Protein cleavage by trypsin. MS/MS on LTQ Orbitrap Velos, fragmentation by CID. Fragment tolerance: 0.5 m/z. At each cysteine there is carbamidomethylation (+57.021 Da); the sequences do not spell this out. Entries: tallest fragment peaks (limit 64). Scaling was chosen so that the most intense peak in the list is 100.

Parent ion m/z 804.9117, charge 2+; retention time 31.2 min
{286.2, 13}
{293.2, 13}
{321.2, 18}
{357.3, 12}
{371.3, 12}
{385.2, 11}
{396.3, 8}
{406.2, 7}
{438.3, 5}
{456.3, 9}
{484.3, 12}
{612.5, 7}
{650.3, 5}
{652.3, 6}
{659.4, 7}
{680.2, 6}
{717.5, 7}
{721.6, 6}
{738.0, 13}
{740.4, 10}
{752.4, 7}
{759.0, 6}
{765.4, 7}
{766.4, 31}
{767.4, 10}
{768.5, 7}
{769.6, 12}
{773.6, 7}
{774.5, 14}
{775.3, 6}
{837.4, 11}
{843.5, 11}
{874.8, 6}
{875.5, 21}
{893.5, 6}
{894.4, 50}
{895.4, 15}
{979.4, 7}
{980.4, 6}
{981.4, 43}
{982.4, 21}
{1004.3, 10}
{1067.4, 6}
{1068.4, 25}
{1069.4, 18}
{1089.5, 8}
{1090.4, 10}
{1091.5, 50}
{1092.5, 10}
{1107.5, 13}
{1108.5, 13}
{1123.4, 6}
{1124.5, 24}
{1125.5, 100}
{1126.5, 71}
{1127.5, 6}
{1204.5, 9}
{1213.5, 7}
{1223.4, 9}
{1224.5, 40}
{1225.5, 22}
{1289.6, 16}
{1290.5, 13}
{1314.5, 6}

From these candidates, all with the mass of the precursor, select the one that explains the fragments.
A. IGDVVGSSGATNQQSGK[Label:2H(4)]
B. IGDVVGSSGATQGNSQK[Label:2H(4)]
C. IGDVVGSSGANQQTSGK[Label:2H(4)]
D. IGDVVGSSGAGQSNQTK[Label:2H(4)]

C fits best. Ion types: b and y; matched: 13 for A, 12 for B, 16 for C and 12 for D.

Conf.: 99%
Fragment ions: 286.2 b3, 357.3 a4, 385.2 b4, 396.3 y4, 484.3 b5, 652.3 y6, 766.4 y7, 767.4 y7 isotope, 837.4 y8, 843.5 b10, 894.4 y9, 895.4 y9 isotope, 981.4 y10, 982.4 y10 isotope, 1067.4 b12-H2O, 1068.4 y11, 1069.4 y11 isotope, 1107.5 y12-H2O, 1108.5 y12-NH3, 1125.5 y12, 1126.5 y12 isotope, 1213.5 b13, 1224.5 y13, 1225.5 y13 isotope, 1314.5 b14